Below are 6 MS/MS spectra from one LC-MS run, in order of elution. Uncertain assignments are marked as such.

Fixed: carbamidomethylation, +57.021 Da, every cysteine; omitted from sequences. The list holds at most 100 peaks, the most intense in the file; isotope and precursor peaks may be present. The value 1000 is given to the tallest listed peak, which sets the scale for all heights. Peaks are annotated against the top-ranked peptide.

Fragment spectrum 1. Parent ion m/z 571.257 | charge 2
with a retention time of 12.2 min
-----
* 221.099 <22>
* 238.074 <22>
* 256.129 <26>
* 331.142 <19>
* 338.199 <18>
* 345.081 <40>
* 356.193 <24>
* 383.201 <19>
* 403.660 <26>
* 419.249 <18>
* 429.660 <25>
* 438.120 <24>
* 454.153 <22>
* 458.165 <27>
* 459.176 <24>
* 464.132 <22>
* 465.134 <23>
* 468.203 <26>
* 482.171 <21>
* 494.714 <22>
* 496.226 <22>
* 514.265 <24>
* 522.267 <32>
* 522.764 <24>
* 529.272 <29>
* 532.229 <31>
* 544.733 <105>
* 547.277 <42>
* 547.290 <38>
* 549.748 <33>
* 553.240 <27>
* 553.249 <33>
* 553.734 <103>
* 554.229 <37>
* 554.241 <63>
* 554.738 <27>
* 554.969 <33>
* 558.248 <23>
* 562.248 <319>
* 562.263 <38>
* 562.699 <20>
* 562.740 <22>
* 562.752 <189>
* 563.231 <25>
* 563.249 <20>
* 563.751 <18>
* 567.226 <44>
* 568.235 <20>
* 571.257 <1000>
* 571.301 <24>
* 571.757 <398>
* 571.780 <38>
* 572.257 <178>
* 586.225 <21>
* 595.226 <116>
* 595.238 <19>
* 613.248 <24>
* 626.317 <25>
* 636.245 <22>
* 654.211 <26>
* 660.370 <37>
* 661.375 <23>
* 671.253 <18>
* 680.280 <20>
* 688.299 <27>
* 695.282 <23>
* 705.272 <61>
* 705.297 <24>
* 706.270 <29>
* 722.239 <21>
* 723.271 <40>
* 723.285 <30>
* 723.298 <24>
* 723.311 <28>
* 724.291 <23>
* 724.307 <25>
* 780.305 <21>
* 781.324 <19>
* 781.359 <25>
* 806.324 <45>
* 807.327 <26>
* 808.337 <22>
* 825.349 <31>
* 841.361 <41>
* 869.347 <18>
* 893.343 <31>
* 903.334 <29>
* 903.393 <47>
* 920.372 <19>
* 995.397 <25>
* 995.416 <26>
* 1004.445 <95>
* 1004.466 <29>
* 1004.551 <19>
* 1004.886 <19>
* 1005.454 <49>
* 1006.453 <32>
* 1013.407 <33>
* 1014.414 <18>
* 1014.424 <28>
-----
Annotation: 547.290 is y5; 660.370 is y6; 903.393 is y7; 1004.445 is y8; 595.226 is b4; 723.285 is b5; 995.397 is b8; 529.272 is y5-H2O; 464.132 is b3-H2O; 705.272 is b5-H2O; 806.324 is b6-H2O; 403.660 is b6-H2O++; 920.372 is b7-H2O; 454.153 is a3; 522.267 is precursor-H3PO4++; 562.248 is precursor-H2O++; 562.740 is precursor-NH3++; 571.257 is precursor++; 458.165 is TY(+79.97)L internal; 586.225 is TY(+79.97)LQ internal; 522.764 is precursor-H3PO4++ iso1; 571.757 is precursor++ iso1; 572.257 is precursor++ iso2; 661.375 is y6 iso1; 706.270 is b5-H2O iso1; 724.291 is b5 iso1; 807.327 is b6-H2O iso1; 808.337 is b6-H2O iso2
Candidate: HTY(+79.97)LQTNGK
Est. probability: 99%

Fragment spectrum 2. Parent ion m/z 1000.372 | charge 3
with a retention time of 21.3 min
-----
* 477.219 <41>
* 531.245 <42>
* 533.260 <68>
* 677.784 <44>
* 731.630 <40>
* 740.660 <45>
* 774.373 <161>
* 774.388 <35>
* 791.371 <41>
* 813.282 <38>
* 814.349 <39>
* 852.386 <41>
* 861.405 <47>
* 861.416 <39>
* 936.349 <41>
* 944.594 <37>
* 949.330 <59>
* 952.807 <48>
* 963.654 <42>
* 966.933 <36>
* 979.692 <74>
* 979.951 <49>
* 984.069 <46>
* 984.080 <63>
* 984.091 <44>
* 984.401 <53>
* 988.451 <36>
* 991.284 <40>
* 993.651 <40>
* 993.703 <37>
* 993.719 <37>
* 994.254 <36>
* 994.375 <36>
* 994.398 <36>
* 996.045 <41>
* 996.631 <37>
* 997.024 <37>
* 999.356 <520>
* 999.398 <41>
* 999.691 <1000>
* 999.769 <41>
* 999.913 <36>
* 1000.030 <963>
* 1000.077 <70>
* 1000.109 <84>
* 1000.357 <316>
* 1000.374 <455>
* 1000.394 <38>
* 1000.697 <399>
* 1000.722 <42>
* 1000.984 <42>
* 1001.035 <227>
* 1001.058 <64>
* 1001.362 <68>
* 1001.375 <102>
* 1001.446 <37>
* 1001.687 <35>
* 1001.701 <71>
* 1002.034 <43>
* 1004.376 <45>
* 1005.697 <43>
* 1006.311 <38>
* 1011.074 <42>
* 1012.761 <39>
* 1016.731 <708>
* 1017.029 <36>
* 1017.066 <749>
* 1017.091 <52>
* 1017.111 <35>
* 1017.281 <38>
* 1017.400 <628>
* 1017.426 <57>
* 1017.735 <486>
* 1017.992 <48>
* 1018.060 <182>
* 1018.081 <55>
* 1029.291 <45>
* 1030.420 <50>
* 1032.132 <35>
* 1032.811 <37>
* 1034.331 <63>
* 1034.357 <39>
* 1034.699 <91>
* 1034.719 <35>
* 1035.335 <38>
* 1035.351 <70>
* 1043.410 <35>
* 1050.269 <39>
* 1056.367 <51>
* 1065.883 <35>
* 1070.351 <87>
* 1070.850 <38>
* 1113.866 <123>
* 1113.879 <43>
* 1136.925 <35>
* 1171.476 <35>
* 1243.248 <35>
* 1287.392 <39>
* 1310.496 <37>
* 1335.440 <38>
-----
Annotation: 774.373 is y7; 861.405 is y8; 531.245 is y10++; 1029.291 is b8; 1034.331 is b17++; 1000.374 is precursor+++
Candidate: HDY(+79.97)DDSSEEQSAEDSYEASPGSETQR
Est. probability: 30%
Also possible: HDYDDSSEEQSAEDSY(+79.97)EASPGSETQR (25%); none of these (45%)

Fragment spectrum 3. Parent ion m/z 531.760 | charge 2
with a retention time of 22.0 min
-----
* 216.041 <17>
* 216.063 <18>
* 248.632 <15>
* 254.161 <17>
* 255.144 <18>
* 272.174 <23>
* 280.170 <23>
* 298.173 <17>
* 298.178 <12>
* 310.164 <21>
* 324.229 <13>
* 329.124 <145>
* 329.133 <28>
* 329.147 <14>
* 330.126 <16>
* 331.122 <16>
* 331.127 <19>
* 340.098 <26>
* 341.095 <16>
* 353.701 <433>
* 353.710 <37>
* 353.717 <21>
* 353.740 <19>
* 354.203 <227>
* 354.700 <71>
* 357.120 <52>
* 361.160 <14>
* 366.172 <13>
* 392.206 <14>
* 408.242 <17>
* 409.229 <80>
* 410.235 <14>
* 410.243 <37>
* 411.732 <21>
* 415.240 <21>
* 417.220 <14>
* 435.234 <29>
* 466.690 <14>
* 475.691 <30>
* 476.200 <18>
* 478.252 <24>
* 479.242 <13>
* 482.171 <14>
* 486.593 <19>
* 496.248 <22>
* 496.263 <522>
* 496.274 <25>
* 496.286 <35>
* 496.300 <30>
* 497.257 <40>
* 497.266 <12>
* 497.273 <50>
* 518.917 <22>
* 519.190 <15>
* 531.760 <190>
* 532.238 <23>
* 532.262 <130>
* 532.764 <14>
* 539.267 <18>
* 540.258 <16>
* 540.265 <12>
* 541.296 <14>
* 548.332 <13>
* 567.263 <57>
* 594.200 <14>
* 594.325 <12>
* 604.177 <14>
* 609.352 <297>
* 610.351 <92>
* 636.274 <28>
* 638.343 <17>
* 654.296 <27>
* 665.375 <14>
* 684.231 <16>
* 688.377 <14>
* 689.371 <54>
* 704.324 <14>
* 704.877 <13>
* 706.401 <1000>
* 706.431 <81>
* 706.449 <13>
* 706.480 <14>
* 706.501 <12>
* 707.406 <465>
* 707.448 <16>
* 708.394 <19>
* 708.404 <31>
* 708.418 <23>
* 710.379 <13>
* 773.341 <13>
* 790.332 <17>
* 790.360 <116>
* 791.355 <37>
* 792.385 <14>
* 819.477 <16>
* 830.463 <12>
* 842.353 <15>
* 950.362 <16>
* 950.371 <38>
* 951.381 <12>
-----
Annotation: 272.174 is y2; 409.229 is y3; 496.263 is y4; 248.632 is y4++; 609.352 is y5; 706.401 is y6; 353.701 is y6++; 819.477 is y7; 410.243 is y7++; 357.120 is b2; 567.263 is b4; 654.296 is b5; 254.161 is y2-H2O; 255.144 is y2-NH3; 392.206 is y3-NH3; 478.252 is y4-H2O; 479.242 is y4-NH3; 688.377 is y6-H2O; 689.371 is y6-NH3; 636.274 is b5-H2O; 773.341 is b6-H2O; 216.041 is a1; 329.124 is a2; 531.760 is precursor++; 298.178 is PIS internal; 324.229 is LPI internal; 435.234 is PISH internal; 330.126 is a2 iso1; 410.235 is y3 iso1; 532.262 is precursor++ iso1; 532.764 is precursor++ iso2; 610.351 is y5 iso1
Candidate: Y(+79.97)LPISHPR
Est. probability: 99%

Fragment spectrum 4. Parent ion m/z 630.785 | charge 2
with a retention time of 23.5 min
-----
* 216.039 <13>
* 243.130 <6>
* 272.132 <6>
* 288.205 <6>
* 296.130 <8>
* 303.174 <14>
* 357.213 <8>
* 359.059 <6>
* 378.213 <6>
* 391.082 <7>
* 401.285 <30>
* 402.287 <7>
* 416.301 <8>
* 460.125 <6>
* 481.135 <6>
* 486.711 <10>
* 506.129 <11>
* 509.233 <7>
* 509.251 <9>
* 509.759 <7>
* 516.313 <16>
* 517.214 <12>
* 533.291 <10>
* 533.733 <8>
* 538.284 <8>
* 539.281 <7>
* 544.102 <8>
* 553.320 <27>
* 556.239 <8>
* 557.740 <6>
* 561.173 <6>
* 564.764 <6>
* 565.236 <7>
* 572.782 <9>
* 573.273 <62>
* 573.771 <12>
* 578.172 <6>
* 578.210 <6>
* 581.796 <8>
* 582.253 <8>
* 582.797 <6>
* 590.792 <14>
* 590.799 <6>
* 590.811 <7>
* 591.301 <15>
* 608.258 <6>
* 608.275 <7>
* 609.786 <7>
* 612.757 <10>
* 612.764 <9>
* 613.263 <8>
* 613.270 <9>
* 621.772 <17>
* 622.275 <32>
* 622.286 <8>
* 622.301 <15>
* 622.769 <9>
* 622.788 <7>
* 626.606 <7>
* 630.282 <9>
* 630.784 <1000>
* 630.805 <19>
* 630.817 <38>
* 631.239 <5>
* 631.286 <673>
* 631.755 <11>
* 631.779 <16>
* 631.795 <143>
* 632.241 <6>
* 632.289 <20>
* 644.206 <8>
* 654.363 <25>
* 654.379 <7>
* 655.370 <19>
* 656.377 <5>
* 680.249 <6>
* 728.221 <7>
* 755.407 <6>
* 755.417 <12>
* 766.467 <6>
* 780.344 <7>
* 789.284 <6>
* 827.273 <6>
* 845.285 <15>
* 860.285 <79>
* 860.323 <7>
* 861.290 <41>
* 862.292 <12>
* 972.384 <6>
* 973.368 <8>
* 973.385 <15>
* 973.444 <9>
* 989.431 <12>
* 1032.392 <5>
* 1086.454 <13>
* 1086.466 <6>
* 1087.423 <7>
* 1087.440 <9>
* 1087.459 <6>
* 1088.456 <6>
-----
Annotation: 288.205 is y2; 401.285 is y3; 516.313 is y4; 989.431 is y7; 573.273 is y8++; 272.132 is b2; 644.206 is b4; 860.285 is b6; 973.368 is b7; 1086.454 is b8; 486.711 is y7-NH3++; 564.764 is y8-NH3++; 728.221 is b5-NH3; 581.796 is precursor-H3PO4++; 621.772 is precursor-H2O++; 622.275 is precursor-NH3++; 630.784 is precursor++; 402.287 is y3 iso1; 573.771 is y8++ iso1; 861.290 is b6 iso1; 862.292 is b6 iso2
Candidate: DREY(+79.97)TDIIR
Est. probability: 99%

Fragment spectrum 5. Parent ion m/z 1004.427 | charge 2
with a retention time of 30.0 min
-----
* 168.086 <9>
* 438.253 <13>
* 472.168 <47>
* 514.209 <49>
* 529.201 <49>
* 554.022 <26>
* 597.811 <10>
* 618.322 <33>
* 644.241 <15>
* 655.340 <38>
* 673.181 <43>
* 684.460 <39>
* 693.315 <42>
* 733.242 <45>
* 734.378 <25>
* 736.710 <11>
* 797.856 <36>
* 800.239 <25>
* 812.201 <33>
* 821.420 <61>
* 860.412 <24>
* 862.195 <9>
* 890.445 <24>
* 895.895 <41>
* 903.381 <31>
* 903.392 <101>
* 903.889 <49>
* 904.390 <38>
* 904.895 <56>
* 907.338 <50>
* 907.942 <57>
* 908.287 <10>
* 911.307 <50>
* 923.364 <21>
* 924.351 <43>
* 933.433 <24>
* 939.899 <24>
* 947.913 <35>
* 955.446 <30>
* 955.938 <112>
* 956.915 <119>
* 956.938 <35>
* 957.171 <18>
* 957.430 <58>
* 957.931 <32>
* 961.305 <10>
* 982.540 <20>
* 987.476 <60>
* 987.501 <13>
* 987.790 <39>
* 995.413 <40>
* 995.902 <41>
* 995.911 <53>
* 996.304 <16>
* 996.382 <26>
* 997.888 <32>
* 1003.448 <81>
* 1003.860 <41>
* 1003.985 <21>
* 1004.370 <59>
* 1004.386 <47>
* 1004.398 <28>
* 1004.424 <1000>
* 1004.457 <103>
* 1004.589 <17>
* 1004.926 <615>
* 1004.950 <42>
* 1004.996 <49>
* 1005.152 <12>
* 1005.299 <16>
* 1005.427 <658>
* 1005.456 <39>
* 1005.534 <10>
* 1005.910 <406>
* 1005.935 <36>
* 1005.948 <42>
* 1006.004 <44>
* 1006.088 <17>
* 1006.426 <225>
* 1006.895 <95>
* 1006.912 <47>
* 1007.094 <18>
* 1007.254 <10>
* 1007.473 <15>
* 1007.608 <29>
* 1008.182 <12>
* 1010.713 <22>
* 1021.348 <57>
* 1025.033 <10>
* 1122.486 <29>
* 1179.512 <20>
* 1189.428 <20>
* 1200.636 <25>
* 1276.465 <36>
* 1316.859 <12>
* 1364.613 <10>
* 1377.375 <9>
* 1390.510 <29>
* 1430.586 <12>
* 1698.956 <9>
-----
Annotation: 618.322 is y5; 890.445 is y9; 987.501 is y10; 1364.613 is y13; 903.392 is y18++; 472.168 is b5; 1021.348 is b10; 1189.428 is b12; 1276.465 is b13; 1390.510 is b15; 923.364 is b10-H3PO4; 955.446 is precursor-H3PO4++; 995.413 is precursor-H2O++; 995.902 is precursor-NH3++; 1004.424 is precursor++; 903.889 is y18++ iso1; 904.390 is y18++ iso2; 904.895 is y18++ iso3; 995.911 is precursor-H2O++ iso1; 1004.926 is precursor++ iso1
Candidate: SDPDGGDS(+79.97)PLPASGGPLTCK
Est. probability: 85%
Also possible: none of these (15%)

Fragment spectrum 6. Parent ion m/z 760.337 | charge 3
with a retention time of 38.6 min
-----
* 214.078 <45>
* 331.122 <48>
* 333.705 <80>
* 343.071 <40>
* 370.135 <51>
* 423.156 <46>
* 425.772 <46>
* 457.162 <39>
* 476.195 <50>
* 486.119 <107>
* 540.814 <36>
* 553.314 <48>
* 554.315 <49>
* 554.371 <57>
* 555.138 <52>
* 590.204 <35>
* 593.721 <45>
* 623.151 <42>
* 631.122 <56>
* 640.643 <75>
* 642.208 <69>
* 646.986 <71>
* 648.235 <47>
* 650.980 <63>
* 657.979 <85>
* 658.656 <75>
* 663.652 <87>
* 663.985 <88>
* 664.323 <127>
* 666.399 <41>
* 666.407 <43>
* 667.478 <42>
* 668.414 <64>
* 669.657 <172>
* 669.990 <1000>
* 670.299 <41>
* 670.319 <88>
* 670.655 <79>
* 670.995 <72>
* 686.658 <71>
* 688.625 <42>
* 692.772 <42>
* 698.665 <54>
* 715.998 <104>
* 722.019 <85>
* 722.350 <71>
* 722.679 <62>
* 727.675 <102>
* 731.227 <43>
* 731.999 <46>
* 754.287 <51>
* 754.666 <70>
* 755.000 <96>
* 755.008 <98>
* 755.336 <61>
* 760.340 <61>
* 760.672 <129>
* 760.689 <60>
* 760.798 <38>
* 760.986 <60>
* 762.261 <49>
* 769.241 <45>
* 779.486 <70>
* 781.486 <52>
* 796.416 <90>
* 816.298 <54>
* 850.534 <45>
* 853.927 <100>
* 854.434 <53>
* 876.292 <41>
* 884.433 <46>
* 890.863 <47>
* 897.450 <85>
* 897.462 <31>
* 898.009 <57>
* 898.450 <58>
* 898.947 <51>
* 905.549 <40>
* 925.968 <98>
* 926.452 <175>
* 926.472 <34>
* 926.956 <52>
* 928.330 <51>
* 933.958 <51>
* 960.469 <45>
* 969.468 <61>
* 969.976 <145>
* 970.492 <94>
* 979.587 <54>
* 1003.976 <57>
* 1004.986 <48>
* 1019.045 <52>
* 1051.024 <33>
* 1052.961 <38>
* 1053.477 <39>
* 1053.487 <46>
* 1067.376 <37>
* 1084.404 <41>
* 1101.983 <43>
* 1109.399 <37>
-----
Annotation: 553.314 is y4; 666.407 is y5; 333.705 is y5++; 779.486 is y6; 850.534 is y7; 425.772 is y7++; 796.416 is y13++; 853.927 is y14++; 897.450 is y15++; 925.968 is y16++; 969.468 is y17++; 486.119 is b5; 1052.961 is b19++; 960.469 is y17-H2O++; 331.122 is b4-H3PO4; 555.138 is b6-H2O; 590.204 is b7-H3PO4; 1003.976 is b19-H3PO4++; 727.675 is precursor-H3PO4+++; 754.666 is precursor-NH3+++; 760.340 is precursor+++; 755.000 is precursor-NH3+++ iso1; 755.336 is precursor-NH3+++ iso2; 760.672 is precursor+++ iso1; 854.434 is y14++ iso1; 926.472 is y16++ iso1
Candidate: SSS(+79.97)SGSDDYAYTQALLLHQR
Est. probability: 40%
Also possible: SSSS(+79.97)GSDDYAYTQALLLHQR (30%); S(+79.97)SSSGSDDYAYTQALLLHQR (20%); SS(+79.97)SSGSDDYAYTQALLLHQR (10%)

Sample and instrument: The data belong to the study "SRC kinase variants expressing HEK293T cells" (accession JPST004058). Origin (species): Homo sapiens. Sample details: strain: HEK293T; material: cell lysate; extract: TiO2 phosphopeptide enrichment. Enzyme: trypsin.